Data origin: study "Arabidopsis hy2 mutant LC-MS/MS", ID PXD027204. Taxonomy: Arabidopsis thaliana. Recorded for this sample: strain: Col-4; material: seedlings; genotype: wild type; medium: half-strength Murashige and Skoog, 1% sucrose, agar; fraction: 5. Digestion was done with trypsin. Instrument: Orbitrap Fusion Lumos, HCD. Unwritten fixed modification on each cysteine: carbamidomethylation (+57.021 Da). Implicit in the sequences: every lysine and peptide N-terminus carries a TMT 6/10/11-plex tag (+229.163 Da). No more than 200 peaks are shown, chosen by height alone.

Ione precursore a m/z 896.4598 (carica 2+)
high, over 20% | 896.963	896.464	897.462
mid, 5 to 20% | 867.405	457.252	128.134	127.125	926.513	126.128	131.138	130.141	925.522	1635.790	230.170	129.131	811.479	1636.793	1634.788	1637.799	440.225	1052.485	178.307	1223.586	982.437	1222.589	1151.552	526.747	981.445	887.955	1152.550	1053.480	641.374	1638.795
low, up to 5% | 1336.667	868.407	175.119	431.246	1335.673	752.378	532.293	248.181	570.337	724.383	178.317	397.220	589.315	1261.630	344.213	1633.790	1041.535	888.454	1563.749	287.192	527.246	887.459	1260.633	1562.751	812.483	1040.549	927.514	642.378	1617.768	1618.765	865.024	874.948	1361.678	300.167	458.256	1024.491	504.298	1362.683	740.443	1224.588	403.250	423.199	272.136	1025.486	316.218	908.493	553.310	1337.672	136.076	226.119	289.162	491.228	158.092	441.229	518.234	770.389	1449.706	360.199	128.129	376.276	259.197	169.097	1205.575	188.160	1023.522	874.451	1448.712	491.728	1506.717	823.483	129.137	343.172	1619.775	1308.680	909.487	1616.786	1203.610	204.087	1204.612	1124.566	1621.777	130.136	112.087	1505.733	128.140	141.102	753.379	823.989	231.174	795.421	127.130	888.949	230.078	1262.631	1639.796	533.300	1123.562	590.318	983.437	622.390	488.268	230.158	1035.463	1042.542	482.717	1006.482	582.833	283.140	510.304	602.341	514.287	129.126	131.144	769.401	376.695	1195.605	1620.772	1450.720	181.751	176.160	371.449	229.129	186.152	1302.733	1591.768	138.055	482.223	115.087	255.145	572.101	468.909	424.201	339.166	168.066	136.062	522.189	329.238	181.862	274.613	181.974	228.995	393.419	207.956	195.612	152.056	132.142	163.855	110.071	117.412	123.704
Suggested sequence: GGSTGYDNAVALPAGGR 90%
Mods: only the fixed ones
Chemical formula: C73[13C]4H123N22[15N]O26
Monoisotopic mass: 1790.9114 Da
Intensity explained: 76%
Cleavages seen: 15 of 16
Neutral mass: 1790.905 Da
Interpreted peaks: 175.119 y1+ +R, 289.162 y3+ +GG, 360.199 y4+ +A, 457.252 y5+ +P, 570.337 y6+ +L, 641.374 y7+ +A, 740.443 y8+ +V, 811.479 y9+ +A, 925.522 y10+ +N, 1040.549 y11+ +D, 1203.610 y12+ +Y, 1260.633 y13+ +G, 1361.678 y14+ +T, 1448.712 y15+ +S, 1505.733 y16+ +G, 287.192 b1+ +G, 344.213 b2+ +G, 431.246 b3+ +S, 532.293 b4+ +T, 589.315 b5+ +G, 752.378 b6+ +Y, 867.405 b7+ +D, 981.445 b8+ +N, 1052.485 b9+ +A, 1151.552 b10+ +V, 1222.589 b11+ +A, 1335.673 b12+ +L, 158.092 y1-NH3+, 272.136 y3-NH3+, 343.172 y4-NH3+, 440.225 y5-NH3+, 553.310 y6-NH3+, 908.493 y10-NH3+, 1023.522 y11-NH3+, 514.287 b4-H2O+, 1035.463 b9-NH3+, 1205.575 b11-NH3+, 259.197 a1+, 316.218 a2+, 403.250 a3+, 504.298 a4+, 724.383 a6+, 1024.491 a9+, 1123.562 a10+, 887.459 precursor-H2O++, 887.955 precursor-NH3++, 896.464 precursor++, 141.102 internal PA-CO, 169.097 internal PA, 226.119 internal PAG, 230.078 internal DN, 283.140 internal PAGG, 112.087 imm(R-NH3), 136.076 imm(Y), 230.170 intact tag, 126.128 tag reporter, 127.125 tag reporter, 127.130 tag reporter, 128.129 tag reporter, 128.134 tag reporter, 128.140 tag reporter, 129.126 tag reporter, 129.131 tag reporter, 129.137 tag reporter, 130.136 tag reporter, 130.141 tag reporter, 131.138 tag reporter, 131.144 tag reporter, 132.142 tag reporter iso1, 231.174 intact tag iso1, 441.229 y5-NH3+ iso1, 458.256 y5+ iso1, 533.300 b4+ iso1, 590.318 b5+ iso1, 642.378 y7+ iso1, 753.379 b6+ iso1, 812.483 y9+ iso1, 868.407 b7+ iso1, 888.454 precursor-NH3++ iso1, 888.949 precursor-NH3++ iso2, 896.963 precursor++ iso1, 897.462 precursor++ iso2, 1025.486 a9+ iso1, 1053.480 b9+ iso1, 1124.566 a10+ iso1, 1152.550 b10+ iso1, 1204.612 y12+ iso1, 1223.586 b11+ iso1, 1224.588 b11+ iso2, 1261.630 y13+ iso1, 1262.631 y13+ iso2, 1336.667 b12+ iso1, 1337.672 b12+ iso2, 1362.683 y14+ iso1, 1449.706 y15+ iso1, 1450.720 y15+ iso2